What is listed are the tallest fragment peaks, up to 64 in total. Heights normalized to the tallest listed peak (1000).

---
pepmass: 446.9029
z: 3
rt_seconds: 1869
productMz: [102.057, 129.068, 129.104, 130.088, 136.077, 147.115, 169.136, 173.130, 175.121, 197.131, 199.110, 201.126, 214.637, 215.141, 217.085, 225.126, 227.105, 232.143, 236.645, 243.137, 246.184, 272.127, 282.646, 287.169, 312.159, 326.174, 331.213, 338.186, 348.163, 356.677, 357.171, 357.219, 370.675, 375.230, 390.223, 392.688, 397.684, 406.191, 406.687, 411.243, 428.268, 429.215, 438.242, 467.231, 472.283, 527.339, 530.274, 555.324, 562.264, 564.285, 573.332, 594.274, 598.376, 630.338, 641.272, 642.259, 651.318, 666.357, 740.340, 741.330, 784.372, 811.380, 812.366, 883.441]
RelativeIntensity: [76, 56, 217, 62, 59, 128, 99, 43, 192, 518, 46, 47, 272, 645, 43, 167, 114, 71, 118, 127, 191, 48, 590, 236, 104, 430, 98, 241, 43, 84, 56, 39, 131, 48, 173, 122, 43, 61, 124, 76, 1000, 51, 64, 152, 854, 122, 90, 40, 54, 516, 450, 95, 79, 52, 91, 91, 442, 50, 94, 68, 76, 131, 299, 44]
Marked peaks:
mz,ion
428.268,y4
812.366,b8
214.637,y4++
175.121,y1
406.687,b8++
527.339,y5
331.213,y3
642.259,b6
598.376,y6
784.372,a8
411.243,y4-NH3
232.143,y2
741.330,b7
217.085,b2
397.684,b8-H2O++
ID: TDRDGN[-17.0265]VAVPVGR
P(correct): 70%
Observed mass: 1337.687 Da

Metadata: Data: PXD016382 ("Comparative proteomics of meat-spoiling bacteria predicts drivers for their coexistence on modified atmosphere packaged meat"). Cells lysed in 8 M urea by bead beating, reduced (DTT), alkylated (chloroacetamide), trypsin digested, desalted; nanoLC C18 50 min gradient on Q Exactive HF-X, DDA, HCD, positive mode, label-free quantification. The proteins underwent trypsin digestion. The instrument was Q Exactive HF-X, and the fragmentation method was HCD.